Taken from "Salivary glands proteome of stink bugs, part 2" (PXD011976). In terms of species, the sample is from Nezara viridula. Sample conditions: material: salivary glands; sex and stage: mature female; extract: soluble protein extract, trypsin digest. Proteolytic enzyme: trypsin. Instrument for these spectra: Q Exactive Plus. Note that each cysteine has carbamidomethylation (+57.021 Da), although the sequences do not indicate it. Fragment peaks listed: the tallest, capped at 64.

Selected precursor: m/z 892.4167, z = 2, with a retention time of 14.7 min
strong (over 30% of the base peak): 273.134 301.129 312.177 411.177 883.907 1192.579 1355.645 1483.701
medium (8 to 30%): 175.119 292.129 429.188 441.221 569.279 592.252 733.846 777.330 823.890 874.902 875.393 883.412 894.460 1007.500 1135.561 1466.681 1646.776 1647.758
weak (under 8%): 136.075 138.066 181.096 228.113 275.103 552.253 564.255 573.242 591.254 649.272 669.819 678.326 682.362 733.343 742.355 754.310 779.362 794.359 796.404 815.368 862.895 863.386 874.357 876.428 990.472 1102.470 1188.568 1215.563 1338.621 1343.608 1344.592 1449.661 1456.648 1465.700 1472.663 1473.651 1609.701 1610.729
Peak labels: 175.119 y1, 312.177 y2, 441.221 y3, 569.279 y4, 682.362 y5, 796.404 y6, 1007.500 y8, 1135.561 y9, 1192.579 y10, 1355.645 y11, 678.326 y11^2+, 1483.701 y12, 742.355 y12^2+, 1646.776 y13, 823.890 y13^2+, 301.129 b2, 429.188 b3, 592.252 b4, 649.272 b5, 777.330 b6, 1102.470 b9, 1215.563 b10, 1343.608 b11, 1472.663 b12, 1609.701 b13, 552.253 y4-NH3, 876.428 y7-NH3, 990.472 y8-NH3, 1338.621 y11-NH3, 1465.700 y12-H2O, 1466.681 y12-NH3, 733.343 y12-H2O^2+, 733.846 y12-NH3^2+, 815.368 y13-NH3^2+, 411.177 b3-H2O, 273.134 a2, 564.255 a4, 883.412 precursor-H2O^2+, 883.907 precursor-NH3^2+, 292.129 internal YQ, 136.075 imm. Y
Matches:
1) HYQYGQNPNIQEHR: 0.99
PTMs: none; Formula: C77H110N26O24; Calculated mass: 1782.8186 Da; Matched intensity: 87%; Protein match: Peptidase S1 domain-containing protein (NEZAVI_LOCUS10083, A0A9P0HG25); Residues: 84-97; Residues whose order the peaks leave open: N7-P8